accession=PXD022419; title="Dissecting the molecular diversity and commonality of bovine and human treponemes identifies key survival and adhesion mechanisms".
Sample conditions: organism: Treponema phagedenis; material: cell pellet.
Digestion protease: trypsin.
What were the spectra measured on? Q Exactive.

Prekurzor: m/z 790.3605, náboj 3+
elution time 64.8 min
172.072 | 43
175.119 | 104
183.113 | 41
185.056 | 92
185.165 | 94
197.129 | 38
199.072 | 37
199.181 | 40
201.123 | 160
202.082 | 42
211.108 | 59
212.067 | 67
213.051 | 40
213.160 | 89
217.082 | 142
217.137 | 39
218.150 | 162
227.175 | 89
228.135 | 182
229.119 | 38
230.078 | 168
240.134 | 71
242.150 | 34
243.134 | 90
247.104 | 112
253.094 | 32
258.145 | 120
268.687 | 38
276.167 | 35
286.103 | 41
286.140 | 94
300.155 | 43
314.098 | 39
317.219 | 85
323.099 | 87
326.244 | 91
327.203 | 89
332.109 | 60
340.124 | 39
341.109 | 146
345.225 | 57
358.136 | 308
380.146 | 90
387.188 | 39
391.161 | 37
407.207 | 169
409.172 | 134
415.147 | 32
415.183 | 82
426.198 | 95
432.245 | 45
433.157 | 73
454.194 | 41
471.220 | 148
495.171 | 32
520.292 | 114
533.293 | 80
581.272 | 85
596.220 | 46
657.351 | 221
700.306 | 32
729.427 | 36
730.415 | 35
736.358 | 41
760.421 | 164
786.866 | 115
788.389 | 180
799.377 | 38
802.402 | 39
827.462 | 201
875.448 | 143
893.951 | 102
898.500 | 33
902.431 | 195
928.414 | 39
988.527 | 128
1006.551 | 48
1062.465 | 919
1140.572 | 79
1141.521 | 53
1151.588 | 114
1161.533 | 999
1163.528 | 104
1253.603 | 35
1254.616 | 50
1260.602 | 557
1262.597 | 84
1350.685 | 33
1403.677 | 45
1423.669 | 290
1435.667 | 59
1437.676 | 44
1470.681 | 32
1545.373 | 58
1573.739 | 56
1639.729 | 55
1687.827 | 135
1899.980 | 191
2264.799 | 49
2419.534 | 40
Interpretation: N[Deamidated]GIEVTDSEYVVC[Carbamidomethyl]NMHIMTR - leaning
Fragment ions:
mz,ion
175.119,y1
258.145,a3
276.167,y2
286.140,b3
300.155,internal GIE
314.098,internal DSE-18
332.109,internal DSE
380.146,internal SEY
387.188,a4
407.207,y3
415.183,b4
433.157,internal TDSE
495.171,internal DSEY
520.292,y4
581.272,y9^2
657.351,y5
788.389,y6
902.431,y7
928.414,y15^2
1062.465,y8
1161.533,y9
1260.602,y10
1423.669,y11
1639.729,y13